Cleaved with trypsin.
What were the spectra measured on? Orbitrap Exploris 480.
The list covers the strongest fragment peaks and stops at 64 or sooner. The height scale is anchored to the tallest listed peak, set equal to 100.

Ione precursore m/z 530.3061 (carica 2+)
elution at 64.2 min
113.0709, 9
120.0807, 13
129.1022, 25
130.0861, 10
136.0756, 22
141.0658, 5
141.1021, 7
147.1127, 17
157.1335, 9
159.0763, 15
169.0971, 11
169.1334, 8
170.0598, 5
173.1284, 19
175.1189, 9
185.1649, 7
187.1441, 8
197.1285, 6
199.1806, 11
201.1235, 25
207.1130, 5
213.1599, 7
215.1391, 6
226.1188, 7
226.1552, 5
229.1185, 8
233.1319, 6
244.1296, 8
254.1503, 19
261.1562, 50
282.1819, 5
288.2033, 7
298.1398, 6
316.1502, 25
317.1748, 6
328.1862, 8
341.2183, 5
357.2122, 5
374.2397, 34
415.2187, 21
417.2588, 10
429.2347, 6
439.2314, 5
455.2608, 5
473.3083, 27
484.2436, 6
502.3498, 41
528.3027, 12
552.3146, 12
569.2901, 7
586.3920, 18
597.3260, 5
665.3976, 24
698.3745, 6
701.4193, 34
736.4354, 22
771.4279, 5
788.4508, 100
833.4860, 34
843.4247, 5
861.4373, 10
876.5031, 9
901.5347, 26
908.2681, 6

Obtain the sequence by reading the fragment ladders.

Converting the precursor at m/z 530.3061 (2+) to neutral mass gives 1058.598 Da.

Beginning at water plus a proton (19.018), read the y ions from the C-terminus:
y1 147.1127: +128.0949 = K
y2 261.1562: +114.0435 = N
y3 374.2397: +113.0835 = L/I
y4 473.3083: +99.0686 = V
y5 586.3920: +113.0837 = L/I
y6 701.4193: +115.0273 = D
y7 788.4508: +87.0315 = S
y8 901.5347: +113.0839 = L/I
Gap from the last y ion to MH+: 158.07 = possibly A + S, or G + T

Reading, N- to C-terminus: (158.07 Da)LSDLVLNK (unresolved stretches are given as masses). Leu and Ile weigh the same, so both are written L.

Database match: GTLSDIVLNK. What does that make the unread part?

Gap 158.07 -> GT (158.069)
Whole peptide: calculated 1058.597 Da, measured 1058.598.

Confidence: near certain, 99%
Annotation:
y1-H2O	129.1022
y1-NH3	130.0861
b2-H2O	141.0658
y1	147.1127
b2	159.0763
int. LS-CO	173.1284
int. IV-CO	185.1649
int. TL-CO	187.1441
int. TL-H2O	197.1285
int. LS	201.1235
int. IV	213.1599
int. TL	215.1391
int. DI	229.1185
y2-NH3	244.1296
b3-H2O	254.1503
y2	261.1562
int. LSD-H2O	298.1398
int. LSD	316.1502
int. DIV	328.1862
y3-NH3	357.2122
y3	374.2397
int. SDIV	415.2187
int. LSDI	429.2347
y4	473.3083
b6-H2O	569.2901
y5	586.3920
y6	701.4193
y7-NH3	771.4279
y7	788.4508
y8	901.5347